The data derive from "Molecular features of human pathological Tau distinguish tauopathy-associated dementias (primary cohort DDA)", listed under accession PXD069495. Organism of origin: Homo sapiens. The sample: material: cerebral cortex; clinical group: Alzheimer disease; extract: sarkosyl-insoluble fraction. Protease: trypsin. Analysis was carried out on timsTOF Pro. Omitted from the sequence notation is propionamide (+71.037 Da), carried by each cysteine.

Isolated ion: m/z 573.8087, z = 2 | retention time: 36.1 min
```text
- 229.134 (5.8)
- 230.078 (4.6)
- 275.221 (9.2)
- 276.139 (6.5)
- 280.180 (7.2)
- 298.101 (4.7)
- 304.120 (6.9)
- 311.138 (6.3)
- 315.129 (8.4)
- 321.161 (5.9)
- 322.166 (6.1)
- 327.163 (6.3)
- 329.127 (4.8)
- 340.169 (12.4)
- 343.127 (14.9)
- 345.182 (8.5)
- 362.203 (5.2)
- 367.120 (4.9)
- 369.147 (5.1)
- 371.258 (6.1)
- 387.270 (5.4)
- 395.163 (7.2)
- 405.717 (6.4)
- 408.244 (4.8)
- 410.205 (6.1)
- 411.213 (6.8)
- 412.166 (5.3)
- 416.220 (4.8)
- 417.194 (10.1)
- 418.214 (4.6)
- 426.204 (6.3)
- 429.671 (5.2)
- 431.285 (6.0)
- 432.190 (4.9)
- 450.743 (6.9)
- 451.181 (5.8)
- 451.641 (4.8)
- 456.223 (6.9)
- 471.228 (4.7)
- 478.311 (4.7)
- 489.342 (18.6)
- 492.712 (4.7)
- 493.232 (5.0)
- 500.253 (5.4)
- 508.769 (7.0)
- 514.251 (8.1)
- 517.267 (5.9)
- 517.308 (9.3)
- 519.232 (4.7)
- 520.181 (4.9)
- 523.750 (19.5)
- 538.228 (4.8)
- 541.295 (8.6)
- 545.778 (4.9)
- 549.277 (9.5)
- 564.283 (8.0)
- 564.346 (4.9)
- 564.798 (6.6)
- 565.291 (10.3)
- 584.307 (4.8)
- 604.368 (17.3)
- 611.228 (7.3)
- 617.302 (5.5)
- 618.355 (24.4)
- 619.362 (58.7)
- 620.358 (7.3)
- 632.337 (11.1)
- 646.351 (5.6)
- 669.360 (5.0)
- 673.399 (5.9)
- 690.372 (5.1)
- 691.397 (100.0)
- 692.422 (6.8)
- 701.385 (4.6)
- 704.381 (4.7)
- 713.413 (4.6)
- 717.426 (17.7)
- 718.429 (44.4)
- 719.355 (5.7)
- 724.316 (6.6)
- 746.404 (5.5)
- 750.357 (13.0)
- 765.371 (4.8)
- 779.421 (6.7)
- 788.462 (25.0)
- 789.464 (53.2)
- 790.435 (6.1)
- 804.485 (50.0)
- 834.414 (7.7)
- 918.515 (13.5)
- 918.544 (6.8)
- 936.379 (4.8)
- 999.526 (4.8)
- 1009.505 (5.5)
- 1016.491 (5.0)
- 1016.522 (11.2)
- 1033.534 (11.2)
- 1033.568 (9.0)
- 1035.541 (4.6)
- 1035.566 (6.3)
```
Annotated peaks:
* 489.34 = y4
* 604.37 = y5
* 691.40 = y6
* 804.49 = y7
* 918.52 = y8
* 1033.57 = y9
* 343.13 = b3
* 673.40 = y6-H2O
* 1016.52 = y9-NH3
* 508.77 = y9-NH3++
* 315.13 = a3
* 564.80 = parent-H2O++
* 565.29 = parent-NH3++
Call: [+42.0106]-ADNLSDTLKK (prob. 99%)
Modified residues: acetylation on the N-terminus; Calculated mass: 1145.5928 Da; Precursor mass error: +8.7 ppm; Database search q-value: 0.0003; Neutral mass: 1145.603 Da